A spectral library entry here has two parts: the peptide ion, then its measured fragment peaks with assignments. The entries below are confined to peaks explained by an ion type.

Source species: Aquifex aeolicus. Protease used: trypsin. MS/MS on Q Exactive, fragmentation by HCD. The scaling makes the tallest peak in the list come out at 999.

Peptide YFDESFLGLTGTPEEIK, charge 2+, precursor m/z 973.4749
227.102  45 "int. PE"
235.107  44 "int. SF"
245.076  104 "int. DE"
260.197  99 "y2"
263.101  79 "int. FD"
283.144  404 "a2"
311.138  155 "b2"
314.098  85 "int. DES-H2O"
330.181  34 "int. SFL-H2O"
332.108  110 "int. DES"
346.140  47 "int. ESF-H2O"
348.190  39 "int. SFL"
356.145  164 "int. PEE"
364.149  36 "int. ESF"
371.228  55 "y3-H2O"
389.239  60 "y3"
392.145  94 "int. FDE"
426.165  272 "b3"
469.229  102 "int. PEEI"
479.178  77 "int. FDES"
527.215  68 "a4"
555.208  83 "b4"
597.324  34 "y5-H2O"
615.335  801 "y5"
624.223  51 "b5-H2O"
642.244  89 "b5"
716.382  92 "y6"
761.310  50 "a6"
771.294  46 "b6-H2O"
773.404  340 "y7"
789.307  64 "b6"
856.441  50 "y8-H2O"
874.450  522 "y8"
987.535  191 "y9"
1026.543  88 "y10-H2O"
1044.555  999 "y10"
1139.628  50 "y11-H2O"
1157.640  447 "y11"
1304.707  203 "y12"
1373.721  34 "y13-H2O"
1391.739  182 "y13"
1520.778  52 "y14"
1635.809  121 "y15"
Posterior probability: 0.99

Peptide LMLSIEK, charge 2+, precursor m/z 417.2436
173.129  96 "int. LS-CO"
183.113  77 "int. LS-H2O"
201.123  126 "int. LS"
215.139  34 "int. IE-CO"
217.137  831 "a2"
243.135  37 "int. IE"
245.132  229 "b2"
258.144  217 "y2-H2O"
276.155  255 "y2"
314.152  50 "int. MLS-H2O"
330.166  81 "int. SIE"
332.163  51 "int. MLS"
389.240  180 "y3"
427.237  40 "b4-H2O"
443.247  83 "int. LSIE"
476.271  358 "y4"
571.344  54 "y5-H2O"
589.356  999 "y5"
720.396  596 "y6"
Posterior probability: 0.99

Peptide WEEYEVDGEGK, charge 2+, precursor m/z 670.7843
159.092  999 "immonium W"
204.134  375 "y2"
288.134  370 "a2"
316.130  484 "b2"
358.161  184 "y7-H2O^2"
390.199  549 "y4"
487.221  128 "y5-H2O"
505.227  421 "y5"
604.297  441 "y6"
733.338  444 "y7"
896.399  721 "y8"
1007.430  248 "y9-H2O"
1025.435  824 "y9"
1136.475  148 "y10-H2O"
1154.496  440 "y10"
Posterior probability: 0.99

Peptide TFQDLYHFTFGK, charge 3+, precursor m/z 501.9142
204.134  223 "y2"
221.128  999 "a2"
249.124  79 "b2"
351.202  77 "y3"
368.693  56 "y6^2"
450.221  91 "y7^2"
452.250  165 "y4"
564.279  91 "y9^2"
599.320  256 "y5"
619.305  150 "y10-H2O^2"
619.798  373 "y10-NH3^2"
628.317  80 "y10^2"
736.372  190 "y6"
899.440  118 "y7"
1012.521  71 "y8"
1127.548  115 "y9"
Posterior probability: 0.99

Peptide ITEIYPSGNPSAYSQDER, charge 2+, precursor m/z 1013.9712
175.119  19 "y1"
185.092  11 "int. PS"
187.144  20 "a2"
197.128  85 "b2-H2O"
213.087  13 "int. TE-H2O"
215.139  72 "b2"
231.097  46 "int. TE"
243.134  24 "int. EI"
249.160  27 "int. IY-CO"
277.154  38 "int. IY"
304.161  95 "y2"
326.171  201 "b3-H2O"
344.181  317 "b3"
356.156  50 "int. PSGN"
406.197  15 "int. EIY"
419.189  12 "y3"
429.271  90 "a4"
439.255  15 "b4-H2O"
457.266  134 "b4"
507.245  107 "int. TEIY"
526.737  14 "y9^2"
547.242  12 "y4"
592.334  43 "a5"
602.319  26 "b5-H2O"
620.329  39 "b5"
634.279  57 "y5"
695.310  12 "y13-H2O^2"
704.310  159 "y13^2"
785.842  110 "y14^2"
797.344  57 "y6"
868.378  26 "y7"
955.409  22 "y8"
975.473  11 "b9"
1052.464  261 "y9"
1166.508  39 "y10"
1223.527  65 "y11"
1310.559  76 "y12"
1389.600  31 "y13-H2O"
1390.592  37 "y13-NH3"
1407.614  999 "y13"
1552.659  11 "y14-H2O"
1553.657  15 "y14-NH3"
1570.677  224 "y14"
1683.769  27 "y15"
Posterior probability: 0.99